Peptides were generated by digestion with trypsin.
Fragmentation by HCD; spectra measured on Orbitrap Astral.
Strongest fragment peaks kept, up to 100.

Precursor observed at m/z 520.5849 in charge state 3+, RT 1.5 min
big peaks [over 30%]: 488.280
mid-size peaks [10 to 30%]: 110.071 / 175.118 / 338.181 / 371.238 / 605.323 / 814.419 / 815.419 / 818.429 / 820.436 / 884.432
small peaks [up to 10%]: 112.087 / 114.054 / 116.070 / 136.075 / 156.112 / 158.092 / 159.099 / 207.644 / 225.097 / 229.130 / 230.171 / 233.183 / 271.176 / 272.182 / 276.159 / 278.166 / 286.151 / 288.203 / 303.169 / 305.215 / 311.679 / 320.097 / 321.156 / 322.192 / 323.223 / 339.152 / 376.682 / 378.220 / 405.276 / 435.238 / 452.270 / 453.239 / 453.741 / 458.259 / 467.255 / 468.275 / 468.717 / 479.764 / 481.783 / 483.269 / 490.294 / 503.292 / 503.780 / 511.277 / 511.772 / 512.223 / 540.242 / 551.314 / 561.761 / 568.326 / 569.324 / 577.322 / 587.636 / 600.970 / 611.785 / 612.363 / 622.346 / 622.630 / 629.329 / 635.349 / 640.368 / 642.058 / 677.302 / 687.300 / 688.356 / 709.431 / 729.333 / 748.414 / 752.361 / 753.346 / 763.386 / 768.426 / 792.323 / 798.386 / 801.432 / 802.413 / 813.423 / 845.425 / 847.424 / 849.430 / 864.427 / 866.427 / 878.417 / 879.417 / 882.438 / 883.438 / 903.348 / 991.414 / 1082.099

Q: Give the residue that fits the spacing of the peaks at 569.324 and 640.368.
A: The residue matching the gap of 71.044 is alanine (A), residue mass 71.037.

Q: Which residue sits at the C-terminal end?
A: R, that is, arginine.

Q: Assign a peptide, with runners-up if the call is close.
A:
1. [+304.2071]-YTAQDHSDYR - secure, 99%

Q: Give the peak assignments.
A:
* 175.118 = y1
* 338.181 = y2
* 540.242 = y4
* 677.302 = y5
* 339.152 = y5^2+
* 792.323 = y6
* 991.414 = y8
* 468.275 = b1
* 569.324 = b2
* 640.368 = b3
* 768.426 = b4
* 883.438 = b5
* 611.785 = b8^2+
* 158.092 = y1-NH3
* 321.156 = y2-NH3
* 903.348 = y7-NH3
* 551.314 = b2-H2O
* 622.346 = b3-H2O
* 866.427 = b5-NH3
* 612.363 = a3
* 110.071 = imm H
* 112.087 = imm R-NH3
* 136.075 = imm Y
* 305.215 = tag ion

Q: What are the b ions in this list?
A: b1, b2, b3, b4, b5 and b8.